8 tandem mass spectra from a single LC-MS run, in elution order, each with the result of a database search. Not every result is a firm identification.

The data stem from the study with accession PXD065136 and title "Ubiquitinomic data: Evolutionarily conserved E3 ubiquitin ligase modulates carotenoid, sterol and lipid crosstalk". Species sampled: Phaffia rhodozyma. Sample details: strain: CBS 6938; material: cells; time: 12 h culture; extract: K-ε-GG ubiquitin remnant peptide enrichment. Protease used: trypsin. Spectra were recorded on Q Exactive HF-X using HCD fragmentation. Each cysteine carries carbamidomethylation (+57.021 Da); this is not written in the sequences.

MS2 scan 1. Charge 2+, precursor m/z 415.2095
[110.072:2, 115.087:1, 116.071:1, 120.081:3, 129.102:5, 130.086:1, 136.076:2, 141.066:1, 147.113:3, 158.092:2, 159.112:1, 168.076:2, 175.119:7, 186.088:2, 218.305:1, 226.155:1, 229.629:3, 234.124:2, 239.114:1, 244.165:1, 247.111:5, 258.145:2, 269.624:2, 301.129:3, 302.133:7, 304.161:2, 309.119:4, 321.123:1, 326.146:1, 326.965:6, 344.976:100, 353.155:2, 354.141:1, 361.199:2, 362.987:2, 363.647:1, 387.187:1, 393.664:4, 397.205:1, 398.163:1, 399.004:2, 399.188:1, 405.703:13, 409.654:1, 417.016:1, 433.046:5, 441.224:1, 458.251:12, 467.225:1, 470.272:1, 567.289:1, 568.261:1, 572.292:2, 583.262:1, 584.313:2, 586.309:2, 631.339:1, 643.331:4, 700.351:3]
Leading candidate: QGANPWR with an M+1 precursor
Confidence: near certain
Theoretical neutral mass: 827.4038 Da
Cleavages seen: 6 of 6
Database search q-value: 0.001
Taxon: Phaffia rhodozyma
Identified fragments: 158.092 a2, 168.076 b2-18, 175.119 y1, 186.088 b2, 239.114 b3-18, 353.155 b4-18, 354.141 b4-17, 361.199 y2, 405.703 prec-18^2, 441.224 y3-17, 458.251 y3, 572.292 y4, 643.331 y5, 700.351 y6

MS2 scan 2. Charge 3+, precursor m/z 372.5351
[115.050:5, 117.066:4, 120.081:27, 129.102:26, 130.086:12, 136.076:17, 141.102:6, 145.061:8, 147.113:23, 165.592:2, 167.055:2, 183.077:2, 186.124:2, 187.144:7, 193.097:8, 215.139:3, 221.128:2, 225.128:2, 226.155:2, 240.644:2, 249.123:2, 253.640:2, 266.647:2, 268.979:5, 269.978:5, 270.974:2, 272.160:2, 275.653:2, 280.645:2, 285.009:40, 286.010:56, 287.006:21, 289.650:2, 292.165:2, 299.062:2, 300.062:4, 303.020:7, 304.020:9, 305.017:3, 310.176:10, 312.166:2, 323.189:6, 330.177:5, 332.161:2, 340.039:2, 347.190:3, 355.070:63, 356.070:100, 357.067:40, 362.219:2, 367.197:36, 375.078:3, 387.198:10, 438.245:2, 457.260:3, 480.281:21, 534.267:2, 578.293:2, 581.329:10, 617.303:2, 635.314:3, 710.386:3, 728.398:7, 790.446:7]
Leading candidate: SGK[GG]FTLGYK with an M+1 precursor
Confidence: near certain
Theoretical neutral mass: 1113.5819 Da
Cleavages seen: 7 of 8
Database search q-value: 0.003
Taxon: Phaffia rhodozyma
Identified fragments: 117.066 a2, 120.081 immonium F, 129.102 y1-18, 130.086 y1-17, 136.076 immonium Y, 145.061 b2, 147.113 y1, 240.644 y4^2, 272.160 int. TLG, 292.165 y2-18, 310.176 y2, 367.197 y3, 387.198 b3, 480.281 y4, 534.267 b4, 581.329 y5, 617.303 b5-18, 635.314 b5, 710.386 y6-18, 728.398 y6

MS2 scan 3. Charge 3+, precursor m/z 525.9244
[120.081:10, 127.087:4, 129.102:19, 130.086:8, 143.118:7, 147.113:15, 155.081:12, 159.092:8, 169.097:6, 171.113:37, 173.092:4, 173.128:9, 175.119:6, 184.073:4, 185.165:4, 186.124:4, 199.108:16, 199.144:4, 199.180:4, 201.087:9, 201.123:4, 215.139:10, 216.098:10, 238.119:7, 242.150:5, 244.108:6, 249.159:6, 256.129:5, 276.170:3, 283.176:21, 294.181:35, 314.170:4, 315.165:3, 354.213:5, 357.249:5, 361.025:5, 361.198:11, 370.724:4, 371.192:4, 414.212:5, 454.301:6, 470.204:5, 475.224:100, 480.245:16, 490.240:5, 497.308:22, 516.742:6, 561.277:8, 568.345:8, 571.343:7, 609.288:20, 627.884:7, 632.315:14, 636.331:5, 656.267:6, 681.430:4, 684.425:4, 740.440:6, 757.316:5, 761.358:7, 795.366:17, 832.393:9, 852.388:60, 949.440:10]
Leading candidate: SQVQTAQAEAAEWR with an M+1 precursor
Confidence: very likely
Theoretical neutral mass: 1573.7485 Da
Cleavages seen: 9 of 13
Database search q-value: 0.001
Taxon: Phaffia rhodozyma
Identified fragments: 159.092 immonium W, 175.119 y1, 216.098 b2, 315.165 b3, 361.198 y2, 490.240 y3, 561.277 y4, 632.315 y5, 761.358 y6, 832.393 y7

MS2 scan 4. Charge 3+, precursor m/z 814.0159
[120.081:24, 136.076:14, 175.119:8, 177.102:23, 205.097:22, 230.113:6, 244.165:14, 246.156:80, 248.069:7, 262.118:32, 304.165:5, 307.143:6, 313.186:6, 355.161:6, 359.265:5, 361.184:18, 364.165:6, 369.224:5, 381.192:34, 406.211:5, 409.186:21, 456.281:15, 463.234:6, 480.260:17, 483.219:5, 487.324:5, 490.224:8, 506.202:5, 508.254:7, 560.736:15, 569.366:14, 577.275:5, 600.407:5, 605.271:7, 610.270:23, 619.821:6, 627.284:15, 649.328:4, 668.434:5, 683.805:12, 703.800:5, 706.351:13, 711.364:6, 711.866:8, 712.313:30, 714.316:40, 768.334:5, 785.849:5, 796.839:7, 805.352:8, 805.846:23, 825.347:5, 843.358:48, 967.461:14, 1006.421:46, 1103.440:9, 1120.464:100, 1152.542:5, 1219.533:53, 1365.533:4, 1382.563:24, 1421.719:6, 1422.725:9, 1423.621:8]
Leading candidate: SCPEQQSSYGYGGAGGFGGGGYAPK with an M+1 precursor
Confidence: very likely
Theoretical neutral mass: 2438.0233 Da
Cleavages seen: 6 of 24
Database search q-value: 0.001
Taxon: Phaffia rhodozyma
Identified fragments: 120.081 immonium F, 136.076 immonium Y, 244.165 y2, 248.069 b2, 649.328 y7, 706.351 y8, 967.461 y11, 1152.542 y14

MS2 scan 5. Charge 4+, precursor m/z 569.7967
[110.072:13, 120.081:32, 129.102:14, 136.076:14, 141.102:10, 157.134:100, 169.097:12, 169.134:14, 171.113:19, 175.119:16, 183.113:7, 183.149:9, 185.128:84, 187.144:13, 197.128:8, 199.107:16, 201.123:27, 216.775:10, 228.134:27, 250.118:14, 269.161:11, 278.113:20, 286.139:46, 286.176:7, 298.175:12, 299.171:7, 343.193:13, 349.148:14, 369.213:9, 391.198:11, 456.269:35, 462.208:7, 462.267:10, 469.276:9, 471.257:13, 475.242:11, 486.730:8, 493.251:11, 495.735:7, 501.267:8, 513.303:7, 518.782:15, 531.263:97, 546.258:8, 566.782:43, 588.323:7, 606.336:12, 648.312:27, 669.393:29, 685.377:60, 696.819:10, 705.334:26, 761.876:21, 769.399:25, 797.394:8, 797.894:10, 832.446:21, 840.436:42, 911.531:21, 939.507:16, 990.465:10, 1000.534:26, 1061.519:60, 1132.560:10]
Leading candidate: AITPGGHPLDTSQPAFPIYHR with an M+1 precursor
Confidence: very likely
Theoretical neutral mass: 2274.1546 Da
Cleavages seen: 8 of 20
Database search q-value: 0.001
Taxon: Phaffia rhodozyma
Identified fragments: 110.072 immonium H, 120.081 immonium F, 136.076 immonium Y, 157.134 a2, 175.119 y1, 185.128 b2, 286.176 b3, 343.193 y5^2, 369.213 int. ITPG, 475.242 y3, 588.323 y4, 685.377 y5, 832.446 y6, 1000.534 y8

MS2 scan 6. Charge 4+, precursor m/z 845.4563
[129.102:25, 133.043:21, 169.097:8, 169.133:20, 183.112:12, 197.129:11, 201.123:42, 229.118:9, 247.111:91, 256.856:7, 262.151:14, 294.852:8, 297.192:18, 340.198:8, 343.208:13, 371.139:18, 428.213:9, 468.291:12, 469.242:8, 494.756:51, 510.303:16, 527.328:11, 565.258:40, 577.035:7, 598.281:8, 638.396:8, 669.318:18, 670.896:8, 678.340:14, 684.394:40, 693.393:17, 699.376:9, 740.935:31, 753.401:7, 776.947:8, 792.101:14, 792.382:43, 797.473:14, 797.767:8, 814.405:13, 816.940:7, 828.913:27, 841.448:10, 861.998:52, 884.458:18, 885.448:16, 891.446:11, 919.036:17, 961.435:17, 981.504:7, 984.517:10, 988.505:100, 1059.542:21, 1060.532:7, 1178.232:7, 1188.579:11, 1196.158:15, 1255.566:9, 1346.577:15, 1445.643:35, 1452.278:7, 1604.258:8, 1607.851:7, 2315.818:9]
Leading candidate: LGPK[GG]KPLPDAVHILEPK[GG]EEAPVNISSESR
Confidence: likely
Other candidates: LGPKK[GG]PLPDAVHILEPK[GG]EEAPVNISSESR (long shot)
Too few site-determining ions to place the modification firmly.
Taxon: Phaffia rhodozyma
Identified fragments (first sequence): 169.097 int. AP, 169.133 int. PV-28, 183.112 int. IS-18, 197.129 int. PV, 201.123 int. IS, 262.151 y2, 340.198 int. PK[GG], 468.291 int. PK[GG]K, 469.242 int. EPK[GG], 494.756 y9^2, 510.303 b4, 565.258 y5, 598.281 int. EPK[GG]E, 638.396 b5, 669.318 int. PK[GG]EEA, 678.340 y6, 684.394 b12^2, 740.935 b13^2, 792.382 y7, 797.473 b14^2, 797.767 b20^3, 828.913 y14^2, 861.998 b15^2, 891.446 y8, 988.505 y9, 1059.542 y10, 1188.579 y11, 1196.158 b20^2

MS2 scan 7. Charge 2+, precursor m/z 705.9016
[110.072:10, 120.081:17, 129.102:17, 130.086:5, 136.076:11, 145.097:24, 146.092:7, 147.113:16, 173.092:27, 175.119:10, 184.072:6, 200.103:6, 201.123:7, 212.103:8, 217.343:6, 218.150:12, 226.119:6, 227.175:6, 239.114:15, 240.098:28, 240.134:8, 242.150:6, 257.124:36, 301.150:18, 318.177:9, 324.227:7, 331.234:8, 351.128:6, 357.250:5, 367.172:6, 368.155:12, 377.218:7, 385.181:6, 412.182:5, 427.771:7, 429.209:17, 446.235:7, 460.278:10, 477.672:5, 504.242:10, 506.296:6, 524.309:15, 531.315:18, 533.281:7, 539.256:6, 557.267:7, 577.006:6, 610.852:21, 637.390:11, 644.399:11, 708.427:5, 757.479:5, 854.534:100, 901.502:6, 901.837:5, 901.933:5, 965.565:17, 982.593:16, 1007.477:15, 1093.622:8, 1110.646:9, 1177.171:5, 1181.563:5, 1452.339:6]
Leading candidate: TAQQQPLLAEIAK
Confidence: near certain
Theoretical neutral mass: 1409.7878 Da
Cleavages seen: 11 of 12
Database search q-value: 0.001
Taxon: Phaffia rhodozyma
Termini: one end was not made by the enzyme
Identified fragments: 129.102 y1-18, 130.086 y1-17, 145.097 a2, 147.113 y1, 173.092 b2, 200.103 int. AQ, 201.123 y2-17, 218.150 y2, 226.119 int. QP, 227.175 int. LL, 257.124 int. QQ, 301.150 b3, 324.227 int. PLL, 331.234 y3, 385.181 int. QQQ, 412.182 b4-17, 427.771 y8^2, 429.209 b4, 460.278 y4, 524.309 int. PLLAE, 531.315 y5, 539.256 b5-18, 557.267 b5, 610.852 y11-18^2, 637.390 int. PLLAEI, 644.399 y6, 757.479 y7, 854.534 y8, 965.565 y9-17, 982.593 y9, 1093.622 y10-17, 1110.646 y10

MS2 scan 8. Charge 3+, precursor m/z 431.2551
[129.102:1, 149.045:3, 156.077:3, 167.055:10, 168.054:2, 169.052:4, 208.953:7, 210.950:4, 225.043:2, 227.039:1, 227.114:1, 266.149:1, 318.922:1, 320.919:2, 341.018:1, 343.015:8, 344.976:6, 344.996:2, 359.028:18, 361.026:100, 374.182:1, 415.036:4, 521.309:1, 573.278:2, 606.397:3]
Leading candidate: LKVPPAIAQFAH
Confidence: very likely
Theoretical neutral mass: 1290.7448 Da
Cleavages seen: 5 of 11
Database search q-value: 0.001
Taxon: Phaffia rhodozyma
Termini: one end was not made by the enzyme
Identified fragments: 156.077 y1, 227.114 y2, 374.182 y3, 573.278 y5, 606.397 b6